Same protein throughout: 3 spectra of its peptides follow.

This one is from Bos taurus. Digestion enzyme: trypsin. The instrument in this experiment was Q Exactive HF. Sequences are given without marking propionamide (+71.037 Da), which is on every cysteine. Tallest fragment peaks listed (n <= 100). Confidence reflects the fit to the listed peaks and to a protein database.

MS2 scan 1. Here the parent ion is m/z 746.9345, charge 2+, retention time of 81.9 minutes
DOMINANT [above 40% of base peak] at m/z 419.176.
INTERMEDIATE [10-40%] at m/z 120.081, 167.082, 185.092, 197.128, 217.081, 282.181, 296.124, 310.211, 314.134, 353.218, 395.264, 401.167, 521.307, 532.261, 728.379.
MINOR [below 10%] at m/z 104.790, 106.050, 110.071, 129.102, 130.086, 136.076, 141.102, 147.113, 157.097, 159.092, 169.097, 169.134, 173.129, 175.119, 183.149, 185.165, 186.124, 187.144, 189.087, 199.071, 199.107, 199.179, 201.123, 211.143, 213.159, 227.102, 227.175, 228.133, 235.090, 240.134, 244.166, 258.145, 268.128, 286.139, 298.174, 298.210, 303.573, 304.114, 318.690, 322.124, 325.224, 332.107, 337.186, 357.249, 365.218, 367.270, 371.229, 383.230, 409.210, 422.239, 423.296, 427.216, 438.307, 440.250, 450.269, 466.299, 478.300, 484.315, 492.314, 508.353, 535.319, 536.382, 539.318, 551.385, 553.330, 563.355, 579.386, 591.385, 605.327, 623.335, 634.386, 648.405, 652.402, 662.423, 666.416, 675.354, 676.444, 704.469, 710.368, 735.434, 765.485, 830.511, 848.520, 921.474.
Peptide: LLPALASVPVLPSES
Assignment confidence: 0.99
Other possibilities: none
Annotated peaks:
y1 106.050
a2 199.179
y2-18 217.081
b2 227.175
y2 235.090
int. ASV-18 240.134
int. ASV 258.145
int. LPA 282.181
int. PSE-18 296.124
int. LPS 298.174
y3-18 304.114
int. PVL 310.211
int. PSE 314.134
y3 322.124
int. PALA 353.218
a4 367.270
int. LASV 371.229
int. SVPV 383.230
b4 395.264
y4-18 401.167
y4 419.176
int. LPSE 427.216
int. PALAS 440.250
b5 508.353
y5 532.261
int. PALASV 539.318
b6 579.386
int. PVLPSE 623.335
b7-18 648.405
b7 666.416
y7-18 710.368
y7 728.379
b8 765.485

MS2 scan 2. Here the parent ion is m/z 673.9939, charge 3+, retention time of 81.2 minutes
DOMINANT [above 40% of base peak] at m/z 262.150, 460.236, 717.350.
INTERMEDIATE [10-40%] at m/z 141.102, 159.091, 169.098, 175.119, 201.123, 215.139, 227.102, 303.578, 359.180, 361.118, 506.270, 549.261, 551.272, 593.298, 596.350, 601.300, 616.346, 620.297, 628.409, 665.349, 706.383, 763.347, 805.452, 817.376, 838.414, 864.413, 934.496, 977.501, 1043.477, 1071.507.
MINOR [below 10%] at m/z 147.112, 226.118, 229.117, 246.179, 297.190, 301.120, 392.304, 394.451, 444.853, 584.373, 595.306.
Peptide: DMNLTLEPEIFPAATDSR
Assignment confidence: 0.99
Other possibilities: none
Annotated peaks:
int. PA-28 141.102
int. PA 169.098
y1 175.119
int. LT 215.139
int. EP 227.102
y2 262.150
y7^2 359.180
b3 361.118
y5 549.261
y11-18^2 593.298
y6 620.297
y7 717.350
b7 817.376
y8 864.413
y9 977.501
b9 1043.477

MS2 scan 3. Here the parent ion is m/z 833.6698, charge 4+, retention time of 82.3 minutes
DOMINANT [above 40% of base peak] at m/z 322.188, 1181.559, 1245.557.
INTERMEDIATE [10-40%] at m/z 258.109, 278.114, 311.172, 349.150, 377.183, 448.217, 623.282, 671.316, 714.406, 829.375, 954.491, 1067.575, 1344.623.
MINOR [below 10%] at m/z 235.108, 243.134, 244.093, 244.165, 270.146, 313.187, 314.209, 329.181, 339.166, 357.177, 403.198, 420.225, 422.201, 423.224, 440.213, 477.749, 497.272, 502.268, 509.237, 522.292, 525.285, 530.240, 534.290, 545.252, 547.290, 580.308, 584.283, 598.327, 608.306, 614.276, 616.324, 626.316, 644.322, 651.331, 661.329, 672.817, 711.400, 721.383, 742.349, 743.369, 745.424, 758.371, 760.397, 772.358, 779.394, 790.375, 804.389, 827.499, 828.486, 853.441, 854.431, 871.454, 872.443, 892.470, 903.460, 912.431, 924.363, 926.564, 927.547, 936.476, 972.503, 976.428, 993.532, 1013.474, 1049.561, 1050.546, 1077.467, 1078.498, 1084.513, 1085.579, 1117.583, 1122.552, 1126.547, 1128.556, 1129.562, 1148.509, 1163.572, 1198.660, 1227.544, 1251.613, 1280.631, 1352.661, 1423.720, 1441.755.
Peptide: EGAVTSVNLTILEGGVAYNVVPATM[+15.9949]SASFDFR
Assignment confidence: 0.99
Other possibilities: none
Annotated peaks:
int. AY 235.108
int. LE 243.134
int. EGG 244.093
b3 258.109
int. PAT 270.146
int. YN 278.114
int. NVV 313.187
y2 322.188
a4 329.181
b4-18 339.166
int. AYN 349.150
b4 357.177
int. YNV 377.183
b5-18 440.213
int. VAYN 448.217
y9-18^2 530.240
b6 545.252
y4 584.283
y11-18^2 614.276
y11^2 623.282
b7-18 626.316
b7 644.322
y5 671.316
y12^2 672.817
y6 742.349
b8 758.371
y7 829.375
b9-18 853.441
b9-17 854.431
b9 871.454
b10-18 954.491
b10 972.503
y8 976.428
y9-64 1013.474
b11-18 1067.575
y9 1077.467
y10-64 1084.513
b11 1085.579
y10 1148.509
y11-64 1181.559
b12 1198.660
y11-18 1227.544
y11 1245.557
y12-64 1280.631
y12 1344.623
b15 1441.755

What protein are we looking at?
N-acyl-aliphatic-L-amino acid amidohydrolase (ACY1, F1MR63).

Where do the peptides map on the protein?
EGAVTSVNLTILEGGVAYNVVPATMSASFDFR (262-293), DMNLTLEPEIFPAATDSR (350-367), LLPALASVPVLPSES (411-425).

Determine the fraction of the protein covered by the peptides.
The peptides cover 65 of the 425 residues, i.e. 15%.